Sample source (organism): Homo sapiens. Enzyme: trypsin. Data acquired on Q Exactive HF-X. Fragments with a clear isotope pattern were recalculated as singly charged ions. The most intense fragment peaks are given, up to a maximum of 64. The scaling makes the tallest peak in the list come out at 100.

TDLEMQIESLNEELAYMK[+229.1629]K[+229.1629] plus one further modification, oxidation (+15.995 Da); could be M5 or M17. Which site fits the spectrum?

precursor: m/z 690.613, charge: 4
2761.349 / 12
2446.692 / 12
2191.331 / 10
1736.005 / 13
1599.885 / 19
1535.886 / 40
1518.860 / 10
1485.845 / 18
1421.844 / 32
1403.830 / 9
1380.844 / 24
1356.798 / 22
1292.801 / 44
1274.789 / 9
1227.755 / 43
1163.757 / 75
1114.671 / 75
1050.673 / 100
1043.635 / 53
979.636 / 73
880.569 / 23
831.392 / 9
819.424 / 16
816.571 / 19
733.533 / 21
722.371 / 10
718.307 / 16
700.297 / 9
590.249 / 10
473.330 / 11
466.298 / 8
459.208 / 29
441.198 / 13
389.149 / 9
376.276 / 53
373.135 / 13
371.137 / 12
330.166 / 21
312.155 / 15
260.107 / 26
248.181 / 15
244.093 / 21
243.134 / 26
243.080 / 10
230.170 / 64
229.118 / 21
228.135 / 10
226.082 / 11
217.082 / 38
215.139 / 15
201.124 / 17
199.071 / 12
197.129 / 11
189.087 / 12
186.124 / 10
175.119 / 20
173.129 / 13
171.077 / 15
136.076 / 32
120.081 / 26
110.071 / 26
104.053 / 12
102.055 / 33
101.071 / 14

Answer: M17 (TDLEMQIESLNEELAYM[+15.9949]K[+229.1629]K[+229.1629]). The assignment to M17 agrees with y_4 at 1043.635, y_5 at 1114.671 and y_6 at 1227.755, while the assignment to M5 does not.

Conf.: firm, 99%
What each peak is:
ion	m/z
y_1	376.28
y_2	733.53
y_3	880.57
y_4	1043.64
y_5	1114.67
y_6	1227.76
y_7	1356.80
y_8	1485.85
y_9	1599.89
b_2	217.08
b_3	330.17
b_4	459.21
b_5	590.25
b_6	718.31
b_7	831.39
y_3-CH4SO	816.57
y_4-CH4SO	979.64
y_5-CH4SO	1050.67
y_6-CH4SO	1163.76
y_7-CH4SO	1292.80
y_8-CH4SO	1421.84
y_9-CH4SO	1535.89
y_11-CH4SO	1736.01
b_2-H2O	199.07
b_3-H2O	312.16
b_4-H2O	441.20
b_6-H2O	700.30
a_2	189.09
int(EMQ-H2O)	371.14
int(NEE)	373.14
int(EMQ)	389.15
imm(Q)	101.07
imm(E)	102.06
imm(M)	104.05
imm(Y)	136.08
intact tag	230.17